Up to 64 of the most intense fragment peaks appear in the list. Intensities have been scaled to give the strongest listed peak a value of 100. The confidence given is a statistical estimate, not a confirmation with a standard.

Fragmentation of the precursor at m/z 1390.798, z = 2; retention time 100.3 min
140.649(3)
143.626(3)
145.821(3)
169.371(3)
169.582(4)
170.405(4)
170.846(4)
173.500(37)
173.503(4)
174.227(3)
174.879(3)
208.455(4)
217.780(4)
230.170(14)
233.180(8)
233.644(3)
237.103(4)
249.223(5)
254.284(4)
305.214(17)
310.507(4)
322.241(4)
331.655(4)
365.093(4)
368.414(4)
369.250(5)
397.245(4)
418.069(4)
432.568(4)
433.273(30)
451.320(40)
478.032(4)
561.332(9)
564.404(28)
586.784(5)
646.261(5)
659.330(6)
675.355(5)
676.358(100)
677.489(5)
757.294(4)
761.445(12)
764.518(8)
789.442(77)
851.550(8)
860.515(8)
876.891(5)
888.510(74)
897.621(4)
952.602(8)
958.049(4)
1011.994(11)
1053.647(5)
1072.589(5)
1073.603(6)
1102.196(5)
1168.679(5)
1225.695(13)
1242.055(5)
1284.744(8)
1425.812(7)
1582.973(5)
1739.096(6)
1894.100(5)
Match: (+304.21)-QQDIVPSLVASIGDTTSSLLK(+304.21)
How sure: 0.99
Molecular formula: C110[13C]14H212N26[15N]4O40
Monoisotopic mass: 2779.5828 Da
Share of listed intensity explained: 67%
Backbone bonds with an ion: 17 of 20
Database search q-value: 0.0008
Protein's organism: Rattus norvegicus
Order taken from the database: P6-S7, L8-V9, S11-I12
Ion assignments: intact tag at 305.21 | int(IVPS) at 397.25 | b1 at 433.27 | y1 at 451.32 | b2 at 561.33 | y2 at 564.40 | b3-NH3 at 659.33 | b3 at 676.36 | y3 at 677.49 | a4 at 761.45 | y4 at 764.52 | b4 at 789.44 | y5 at 851.55 | a5 at 860.52 | b5 at 888.51 | y6 at 952.60 | y7 at 1053.65 | b7 at 1072.59 | y8 at 1168.68 | y9 at 1225.70 | b9 at 1284.74 | y11 at 1425.81

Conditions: The sample analysed here came from Rattus norvegicus. The sample: material: whole brain. Proteolysis was carried out with trypsin. Mass spectrometer: Orbitrap Fusion. Fragmentation method: HCD.